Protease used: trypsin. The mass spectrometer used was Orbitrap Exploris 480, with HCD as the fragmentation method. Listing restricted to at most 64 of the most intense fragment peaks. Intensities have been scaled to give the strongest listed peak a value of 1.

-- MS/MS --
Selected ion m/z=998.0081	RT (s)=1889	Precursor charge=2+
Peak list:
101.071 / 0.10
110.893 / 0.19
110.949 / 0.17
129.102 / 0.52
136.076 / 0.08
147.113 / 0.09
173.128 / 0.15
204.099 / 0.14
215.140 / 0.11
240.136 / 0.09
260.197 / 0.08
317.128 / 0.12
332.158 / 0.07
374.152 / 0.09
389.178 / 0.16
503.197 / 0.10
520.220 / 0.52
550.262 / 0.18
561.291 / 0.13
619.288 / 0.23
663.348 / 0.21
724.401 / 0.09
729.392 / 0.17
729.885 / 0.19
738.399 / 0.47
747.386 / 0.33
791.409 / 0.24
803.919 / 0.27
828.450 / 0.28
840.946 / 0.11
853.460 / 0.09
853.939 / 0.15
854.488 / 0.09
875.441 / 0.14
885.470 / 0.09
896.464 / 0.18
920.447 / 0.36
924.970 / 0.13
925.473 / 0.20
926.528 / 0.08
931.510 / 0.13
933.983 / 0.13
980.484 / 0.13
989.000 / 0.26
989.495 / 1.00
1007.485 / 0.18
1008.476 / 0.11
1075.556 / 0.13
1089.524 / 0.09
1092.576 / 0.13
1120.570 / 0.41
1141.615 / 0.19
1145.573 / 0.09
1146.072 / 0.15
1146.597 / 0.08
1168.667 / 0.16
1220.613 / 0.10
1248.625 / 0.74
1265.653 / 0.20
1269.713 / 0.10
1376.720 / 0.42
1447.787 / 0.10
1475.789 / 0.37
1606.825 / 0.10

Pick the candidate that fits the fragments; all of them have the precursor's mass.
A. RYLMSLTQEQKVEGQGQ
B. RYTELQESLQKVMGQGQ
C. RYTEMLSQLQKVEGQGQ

Answer: B

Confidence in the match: confident
Fragment annotation: parent-NH3++ 989.495; b10 1248.625; y5 520.220; b12++ 738.399; b11 1376.720; b9 1120.570; b12 1475.789; b7 920.447; y7 747.386; b13++ 803.919; parent-H2O++ 989.000; b6 791.409; y6 619.288; b5 663.348; b16++ isotope 925.473; b12-NH3++ 729.885; b15++ 896.464; b8 1007.485; b4 550.262; b12-H2O++ 729.392; y4 389.178; y8 875.441; y2 204.099; y10 1075.556; b16++ 924.970; a9 1092.576; internal-MGQ 317.128; y5-NH3 503.197; a12 1447.787; immonium Q 101.071; b13 1606.825; internal-MGQG 374.152; immonium Y 136.076; y3 332.158